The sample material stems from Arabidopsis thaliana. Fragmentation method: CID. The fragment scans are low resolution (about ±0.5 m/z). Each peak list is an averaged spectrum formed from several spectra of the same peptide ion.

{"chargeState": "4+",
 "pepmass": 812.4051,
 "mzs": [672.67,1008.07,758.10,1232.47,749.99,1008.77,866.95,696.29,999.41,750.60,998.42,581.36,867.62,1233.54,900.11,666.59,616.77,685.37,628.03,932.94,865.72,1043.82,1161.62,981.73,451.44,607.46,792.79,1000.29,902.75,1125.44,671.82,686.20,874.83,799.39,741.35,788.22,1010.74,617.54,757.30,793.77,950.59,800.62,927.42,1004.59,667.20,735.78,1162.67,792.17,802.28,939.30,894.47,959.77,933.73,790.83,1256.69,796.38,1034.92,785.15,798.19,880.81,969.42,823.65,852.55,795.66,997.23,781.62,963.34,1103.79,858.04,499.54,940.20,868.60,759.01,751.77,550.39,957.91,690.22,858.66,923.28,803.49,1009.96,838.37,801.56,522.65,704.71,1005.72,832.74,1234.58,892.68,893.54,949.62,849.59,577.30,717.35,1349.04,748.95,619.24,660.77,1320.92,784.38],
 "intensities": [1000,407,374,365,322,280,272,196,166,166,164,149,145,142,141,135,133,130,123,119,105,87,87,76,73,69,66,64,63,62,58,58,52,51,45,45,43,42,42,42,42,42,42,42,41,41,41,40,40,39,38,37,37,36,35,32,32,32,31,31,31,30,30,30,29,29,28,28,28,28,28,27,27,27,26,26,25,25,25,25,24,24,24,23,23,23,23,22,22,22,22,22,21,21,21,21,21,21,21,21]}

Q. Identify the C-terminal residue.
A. K, lysine.

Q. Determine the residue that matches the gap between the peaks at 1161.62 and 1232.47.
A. Observed 70.85, residue mass 71.04, matched to alanine (A).

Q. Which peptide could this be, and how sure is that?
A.
* [iTRAQ8plex]-ANDFDMYAPNASFEDPLTHAQGVK[iTRAQ8plex] [99%]

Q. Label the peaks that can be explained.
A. {"451.44": "y1", "550.39": "y2", "577.30": "a3", "581.36": "b7++", "607.46": "y3", "616.77": "b8++", "628.03": "y9++", "666.59": "y16-H2O+++", "672.67": "y16+++", "685.37": "y10++", "696.29": "y17+++", "749.99": "y11++", "758.10": "b11++", "866.95": "y13++", "998.42": "b6", "1008.07": "y16++", "1043.82": "y17++", "1161.62": "b7", "1162.67": "b7 isotope", "1232.47": "b8", "1233.54": "b8 isotope"}

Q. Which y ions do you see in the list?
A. y1, y2, y3, y9, y10, y11, y13, y16 and y17.

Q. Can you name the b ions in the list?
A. b6, b7, b8 and b11.